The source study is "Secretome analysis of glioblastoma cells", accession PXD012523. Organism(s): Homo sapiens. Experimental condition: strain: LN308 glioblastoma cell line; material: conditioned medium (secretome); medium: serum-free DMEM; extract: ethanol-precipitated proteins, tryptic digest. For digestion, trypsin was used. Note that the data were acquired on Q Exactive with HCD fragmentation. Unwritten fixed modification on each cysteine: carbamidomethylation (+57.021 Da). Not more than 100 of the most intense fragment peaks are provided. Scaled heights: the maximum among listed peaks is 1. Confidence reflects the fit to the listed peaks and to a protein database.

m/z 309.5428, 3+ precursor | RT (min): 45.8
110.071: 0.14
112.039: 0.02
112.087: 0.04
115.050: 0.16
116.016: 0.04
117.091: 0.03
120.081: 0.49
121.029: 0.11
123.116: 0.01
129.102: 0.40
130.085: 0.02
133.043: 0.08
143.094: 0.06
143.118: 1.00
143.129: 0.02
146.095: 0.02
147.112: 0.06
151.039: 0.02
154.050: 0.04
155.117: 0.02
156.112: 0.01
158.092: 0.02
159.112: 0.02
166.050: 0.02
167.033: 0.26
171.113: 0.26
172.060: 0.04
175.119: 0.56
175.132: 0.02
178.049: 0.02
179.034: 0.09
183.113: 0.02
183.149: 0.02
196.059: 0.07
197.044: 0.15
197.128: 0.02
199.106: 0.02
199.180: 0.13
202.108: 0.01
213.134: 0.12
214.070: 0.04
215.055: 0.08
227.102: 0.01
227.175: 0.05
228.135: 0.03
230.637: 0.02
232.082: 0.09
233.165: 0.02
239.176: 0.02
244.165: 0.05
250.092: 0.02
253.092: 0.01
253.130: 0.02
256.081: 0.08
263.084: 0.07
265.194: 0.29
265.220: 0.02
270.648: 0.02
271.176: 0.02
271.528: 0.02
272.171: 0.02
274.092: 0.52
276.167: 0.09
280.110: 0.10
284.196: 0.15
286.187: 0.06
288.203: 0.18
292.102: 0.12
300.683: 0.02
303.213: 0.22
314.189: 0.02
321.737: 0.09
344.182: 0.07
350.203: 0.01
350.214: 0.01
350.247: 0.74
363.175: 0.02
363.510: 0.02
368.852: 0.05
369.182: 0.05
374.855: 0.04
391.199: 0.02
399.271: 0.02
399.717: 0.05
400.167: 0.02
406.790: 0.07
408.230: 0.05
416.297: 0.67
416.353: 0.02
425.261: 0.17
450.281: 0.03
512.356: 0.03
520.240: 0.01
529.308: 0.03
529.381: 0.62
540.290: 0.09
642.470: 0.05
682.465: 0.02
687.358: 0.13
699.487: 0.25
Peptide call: GGLGLILKR [0.99]
Molecular formula: C42H79N13O10
Matched intensity: 39%
Source protein: 26S proteasome non-ATPase regulatory subunit 10 (PSMD10, O75832)
Taxon: Homo sapiens
Order not fixed by the main ion series: none
Fragment matches: y6++ 350.247, y3 416.297, y4 529.381, y1 175.119, y4++ 265.194, y6 699.487, y2 303.213, b2 115.050, internal-LGL 284.196, y5++ 321.737, y7++ 406.790, y2-NH3 286.187, y5 642.470, imm(R-NH3) 112.087, y4-NH3 512.356, b3 228.135, y7+++ 271.528, y3-NH3 399.271, y6-NH3 682.465, y1-NH3 158.092